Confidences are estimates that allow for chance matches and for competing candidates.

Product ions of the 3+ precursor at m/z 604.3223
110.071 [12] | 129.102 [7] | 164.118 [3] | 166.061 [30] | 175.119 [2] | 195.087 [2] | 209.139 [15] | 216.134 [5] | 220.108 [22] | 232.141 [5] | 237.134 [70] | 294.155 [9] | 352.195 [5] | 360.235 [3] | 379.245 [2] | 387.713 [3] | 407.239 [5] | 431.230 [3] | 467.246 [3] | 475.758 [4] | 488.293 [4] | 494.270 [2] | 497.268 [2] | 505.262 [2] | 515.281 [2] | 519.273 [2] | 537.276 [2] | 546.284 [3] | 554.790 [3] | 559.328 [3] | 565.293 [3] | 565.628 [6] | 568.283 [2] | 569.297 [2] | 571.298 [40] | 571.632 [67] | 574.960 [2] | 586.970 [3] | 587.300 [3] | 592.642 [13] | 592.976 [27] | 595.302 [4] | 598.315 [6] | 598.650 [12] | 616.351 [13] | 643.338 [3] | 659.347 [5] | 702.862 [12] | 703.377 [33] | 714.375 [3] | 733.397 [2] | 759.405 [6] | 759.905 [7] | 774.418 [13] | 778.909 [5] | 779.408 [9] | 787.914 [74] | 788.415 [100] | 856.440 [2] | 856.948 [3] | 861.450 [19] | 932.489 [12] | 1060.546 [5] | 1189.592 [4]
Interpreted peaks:
m/z 175.119: y1 +R
m/z 232.141: y2 +G
m/z 360.235: y3 +K
m/z 488.293: y4 +Q
m/z 559.328: y5 +A
m/z 616.351: y6 +G
m/z 703.377: y7 +S
m/z 352.195: y7^2+
m/z 774.418: y8 +A
m/z 387.713: y8^2+
m/z 861.450: y9 +S
m/z 431.230: y9^2+
m/z 932.489: y10 +A
m/z 1060.546: y11 +Q
m/z 1189.592: y12 +E
m/z 595.302: y12^2+
m/z 659.347: y13^2+ +K
m/z 702.862: y14^2+ +S
m/z 759.405: y15^2+ +L
m/z 787.914: y16^2+ +G
m/z 856.440: y17^2+ +H
m/z 571.298: y17^3+
m/z 237.134: b2 +VH
m/z 294.155: b3 +G
m/z 407.239: b4 +L
m/z 494.270: b5 +S
m/z 475.758: b9^2+
m/z 519.273: b10^2+ +S
m/z 554.790: b11^2+ +A
m/z 778.909: y16-H2O^2+
m/z 779.408: y16-NH3^2+
m/z 733.397: b7-H2O
m/z 467.246: b9-NH3^2+
m/z 546.284: b11-NH3^2+
m/z 209.139: a2
m/z 379.245: a4
m/z 598.650: p-NH3^3+
m/z 195.087: internal-HG
m/z 216.134: internal-SK
m/z 110.071: immonium H
m/z 571.632: y17^3+ isotope
m/z 759.905: y15^2+ isotope
m/z 788.415: y16^2+ isotope
m/z 856.948: y17^2+ isotope
Best match: VHGLSKEQASASGAQKGR
Confidence: high
Modified residues: none; Molecular formula: C74H127N27O26; Precursor mass error: +0.3 ppm; Matched intensity: 81%; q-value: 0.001; Organism: Homo sapiens; Peptide ends: one end was not made by the enzyme

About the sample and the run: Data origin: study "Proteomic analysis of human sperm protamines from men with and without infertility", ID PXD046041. Derived from Homo sapiens. The sample: material: sperm; extract: acid-extracted protamines, gel bands of protamine 1 and 2. The protease used was chymotrypsin. Instrument for these spectra: Orbitrap Fusion Lumos.